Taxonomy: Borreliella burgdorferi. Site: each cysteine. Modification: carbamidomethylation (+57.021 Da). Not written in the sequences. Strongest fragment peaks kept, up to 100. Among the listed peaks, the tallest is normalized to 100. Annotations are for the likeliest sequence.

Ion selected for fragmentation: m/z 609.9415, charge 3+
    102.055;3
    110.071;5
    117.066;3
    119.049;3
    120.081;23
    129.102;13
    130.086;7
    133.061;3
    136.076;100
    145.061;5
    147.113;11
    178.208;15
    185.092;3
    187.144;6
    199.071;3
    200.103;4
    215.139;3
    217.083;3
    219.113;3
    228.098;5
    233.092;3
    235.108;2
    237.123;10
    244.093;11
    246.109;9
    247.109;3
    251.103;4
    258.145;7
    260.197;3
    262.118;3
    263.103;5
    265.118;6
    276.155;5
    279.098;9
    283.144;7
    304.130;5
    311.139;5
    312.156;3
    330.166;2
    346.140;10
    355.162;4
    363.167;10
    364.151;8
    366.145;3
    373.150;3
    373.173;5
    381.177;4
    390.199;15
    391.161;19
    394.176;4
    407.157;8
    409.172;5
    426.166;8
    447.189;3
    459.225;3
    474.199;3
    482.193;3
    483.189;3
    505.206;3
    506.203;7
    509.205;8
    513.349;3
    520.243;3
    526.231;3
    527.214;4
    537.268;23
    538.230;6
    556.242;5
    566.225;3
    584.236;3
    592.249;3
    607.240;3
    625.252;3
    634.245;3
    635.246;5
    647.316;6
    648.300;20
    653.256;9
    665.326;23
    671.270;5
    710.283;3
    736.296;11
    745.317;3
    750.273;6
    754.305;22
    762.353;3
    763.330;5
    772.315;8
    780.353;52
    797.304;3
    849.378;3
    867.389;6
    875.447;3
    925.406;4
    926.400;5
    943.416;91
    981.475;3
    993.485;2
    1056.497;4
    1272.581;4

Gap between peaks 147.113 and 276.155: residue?
The separation is 129.042, consistent with glutamate (E) at residue mass 129.043.

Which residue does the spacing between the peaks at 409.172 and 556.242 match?
Measured gap 147.070 versus residue mass 147.068: a match to phenylalanine (F).

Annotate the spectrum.
136.076 [imm Y], 943.416 [y7+], 780.353 [y6+], 665.326 [y5+], 120.081 [imm F], 537.268 [y4+], 754.305 [b7-H2O+], 648.300 [y5-NH3+], 391.161 [b4-H2O+], 390.199 [y3+], 129.102 [y1-H2O+], 147.113 [y1+], 244.093 [N[+0.9840]Q internal], 237.123 [TY-CO internal], 346.140 [FDT-H2O internal], 246.109 [b3+], 279.098 [YN[+0.9840] internal], 653.256 [b6-H2O+], 426.166 [YFD internal], 772.315 [b7+], 407.157 [YN[+0.9840]Q internal], 364.151 [FDT internal], 258.145 [y2-H2O+], 283.144 [YF-CO internal], 130.086 [y1-NH3+], 265.118 [TY internal], 187.144 [TI-CO internal], 867.389 [b8-H2O+], 647.316 [y5-H2O+], 538.230 [b5-H2O+], 228.098 [b3-H2O+], 145.061 [b2+], 671.270 [b6+], 373.173 [y3-NH3+], 276.155 [y2+], 556.242 [b5+], 763.330 [y6-NH3+], 311.139 [YF internal], 263.103 [FD internal], 409.172 [b4+], 1056.497 [y8+], 381.177 [a4+], 251.103 [YN[+0.9840]-CO internal], 1272.581 [y10+], 527.214 [TYFD internal], 925.406 [y7-H2O+], 215.139 [TI internal], 247.109 [TY-H2O internal], 312.156 [DTI-H2O internal], 199.071 [DT-H2O internal], 262.118 [FN internal], 217.083 [DT internal], 117.066 [a2+], 102.055 [imm E], 520.243 [y4-NH3+], 505.206 [N[+0.9840]QFN internal], 235.108 [FD-CO internal], 330.166 [DTI internal]

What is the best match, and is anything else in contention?
SGTYFDTIYN[+0.9840]QFNEK (99%)

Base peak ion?
At m/z 136.076 the ion is imm Y, which denotes the immonium ion of tyrosine.

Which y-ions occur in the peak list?
y1, y2, y3, y4, y5, y6, y7, y8 and y10.

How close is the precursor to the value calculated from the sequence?
The calculated value is m/z 609.9406, and the resulting error is +1.5 ppm.

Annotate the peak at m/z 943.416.
You are looking at y7+ at m/z 943.416, which corresponds to the last 7 residues (YNQFNEK), charge 1+.